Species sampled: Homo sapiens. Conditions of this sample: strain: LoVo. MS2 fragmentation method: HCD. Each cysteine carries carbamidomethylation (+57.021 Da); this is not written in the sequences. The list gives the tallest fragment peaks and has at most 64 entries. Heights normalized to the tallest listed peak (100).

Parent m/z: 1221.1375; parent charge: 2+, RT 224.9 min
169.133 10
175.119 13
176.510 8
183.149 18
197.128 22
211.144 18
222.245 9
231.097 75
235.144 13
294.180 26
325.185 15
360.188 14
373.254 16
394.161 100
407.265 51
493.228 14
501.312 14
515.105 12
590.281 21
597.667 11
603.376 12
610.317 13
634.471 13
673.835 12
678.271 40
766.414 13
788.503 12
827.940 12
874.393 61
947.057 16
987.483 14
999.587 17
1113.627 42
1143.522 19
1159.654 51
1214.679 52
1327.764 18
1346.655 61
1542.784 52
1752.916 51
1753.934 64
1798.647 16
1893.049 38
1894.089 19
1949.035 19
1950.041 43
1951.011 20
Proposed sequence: TEYVPVPIPVPVYIPVPMHMY [99%]
PTMs: none | Chemical formula: C119H177N23O28S2 | Share of listed intensity explained: 62% | Source protein: Zinc finger MYM-type protein 2 (ZMYM2, Q9UBW7) | Protein's organism: Homo sapiens | Precursor neutral mass: 2440.260 Da | Order taken from the database: T1-E2, P7-I8, P9-V10, P11-Y13, P15-V16, P17-Y21
Fragment ions: y5+ at 678.271 | y7+ at 874.393 | y8+ at 987.483 | y11+ at 1346.655 | y11++ at 673.835 | y13+ at 1542.784 | y15+ at 1752.916 | y17+ at 1949.035 | b2+ at 231.097 | b3+ at 394.161 | b4+ at 493.228 | b5+ at 590.281 | internal VP-CO at 169.133 | internal PI-CO at 183.149 | internal VP at 197.128 | internal PI at 211.144 | internal PVP at 294.180 | internal YVP at 360.188 | internal PVPI at 407.265 | y15+ 13C at 1753.934 | y17+ 13C at 1950.041